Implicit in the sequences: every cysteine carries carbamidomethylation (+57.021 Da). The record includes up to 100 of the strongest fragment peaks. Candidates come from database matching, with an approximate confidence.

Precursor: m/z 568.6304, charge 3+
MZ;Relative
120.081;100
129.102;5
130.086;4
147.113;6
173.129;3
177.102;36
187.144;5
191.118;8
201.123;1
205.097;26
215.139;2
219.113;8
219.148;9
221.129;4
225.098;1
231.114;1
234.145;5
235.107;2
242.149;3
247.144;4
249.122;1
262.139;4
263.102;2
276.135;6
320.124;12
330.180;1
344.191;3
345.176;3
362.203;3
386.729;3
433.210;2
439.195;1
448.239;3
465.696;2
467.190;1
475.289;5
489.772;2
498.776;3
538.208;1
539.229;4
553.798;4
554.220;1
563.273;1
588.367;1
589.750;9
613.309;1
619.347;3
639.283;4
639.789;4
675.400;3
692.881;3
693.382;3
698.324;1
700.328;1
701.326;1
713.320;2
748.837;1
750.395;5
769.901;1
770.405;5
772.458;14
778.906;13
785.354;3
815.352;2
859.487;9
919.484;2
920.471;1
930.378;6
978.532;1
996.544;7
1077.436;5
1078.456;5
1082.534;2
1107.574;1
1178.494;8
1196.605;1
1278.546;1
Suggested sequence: FGDFLQHSPSILQSK, 99%
Modifications: none | Molecular formula: C78H118N20O23 | Backbone bonds with an ion: 13 of 14 | Source protein: Kinesin-like protein KIF20B (KIF20B, Q96Q89) | Organism: Homo sapiens | Measured neutral mass: 1702.869 Da | Order taken from the database: L5-Q6
Peaks accounted for: Imm-F (120.081), a2 (177.102), b2 (205.097), y7 (772.458), y14^2+ (778.906), b3 (320.124), y8 (859.487), y9 (996.544), y1 (147.113), y13^2+ (750.395), y1-H2O (129.102), y2 (234.145), y4 (475.289), y10-H2O^2+ (553.798), y1-NH3 (130.086), y12^2+ M+1 (693.382), y7^2+ (386.729), y12^2+ (692.881), y6 (675.400), y11^2+ (619.347), y3 (362.203), y3-H2O (344.191), y3-NH3 (345.176), y9^2+ (498.776), internal SI-CO (173.129), internal LQ (242.149), internal DF (263.102), internal DF-CO (235.107), internal GDFL (433.210), y9-H2O^2+ (489.772), internal HS (225.098), a4 (439.195), y5 (588.367), b4 (467.190), y14-H2O^2+ (769.901), internal SI (201.123), y10-NH3 (1107.574), y9-H2O (978.532)

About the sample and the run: Sampled organism(s): Homo sapiens. The sample: method: label-free. The digesting enzyme was trypsin. Fragmentation by HCD.